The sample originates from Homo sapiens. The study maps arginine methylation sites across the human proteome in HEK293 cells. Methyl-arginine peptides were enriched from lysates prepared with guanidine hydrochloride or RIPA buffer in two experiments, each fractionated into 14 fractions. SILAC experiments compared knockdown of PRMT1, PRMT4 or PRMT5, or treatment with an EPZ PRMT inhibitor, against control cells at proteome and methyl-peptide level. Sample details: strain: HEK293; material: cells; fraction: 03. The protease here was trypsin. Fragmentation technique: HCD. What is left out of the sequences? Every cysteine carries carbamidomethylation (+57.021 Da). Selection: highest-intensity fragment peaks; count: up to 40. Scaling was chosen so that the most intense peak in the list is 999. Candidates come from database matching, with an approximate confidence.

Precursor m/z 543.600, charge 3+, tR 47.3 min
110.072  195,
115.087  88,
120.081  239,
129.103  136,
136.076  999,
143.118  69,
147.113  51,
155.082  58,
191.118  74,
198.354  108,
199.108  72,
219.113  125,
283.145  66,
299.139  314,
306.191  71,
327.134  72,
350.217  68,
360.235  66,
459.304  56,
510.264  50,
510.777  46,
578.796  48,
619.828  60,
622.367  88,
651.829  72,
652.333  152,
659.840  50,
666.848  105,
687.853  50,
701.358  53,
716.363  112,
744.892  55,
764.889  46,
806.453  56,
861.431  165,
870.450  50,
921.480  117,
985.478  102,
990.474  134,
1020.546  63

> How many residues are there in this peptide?
13 residues in total.

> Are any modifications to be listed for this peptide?
Yes, this peptide carries oxidation on M8.

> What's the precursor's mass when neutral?
Take the m/z, subtract 1.00728, multiply what remains by 3, and you get 1627.778 Da.

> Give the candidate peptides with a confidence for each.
{"YYFAVDTM[+15.9949]YVGRK": "secure"}

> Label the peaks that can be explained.
120.081: immonium F
129.103: y1-H2O
136.076: immonium Y
147.113: y1
191.118: internal-FA-CO
219.113: internal-FA
299.139: a2
327.134: b2
360.235: y3
459.304: y4
619.828: y11-CH4SO(2+)
622.367: y5
651.829: y11(2+)
806.453: y7-CH4SO
870.450: y7
921.480: y8-CH4SO
985.478: y8
1020.546: y9-CH4SO

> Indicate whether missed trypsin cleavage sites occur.
1 missed, following R12.

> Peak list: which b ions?
b2.

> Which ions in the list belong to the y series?
y1, y3, y4, y5, y7, y8 and y11.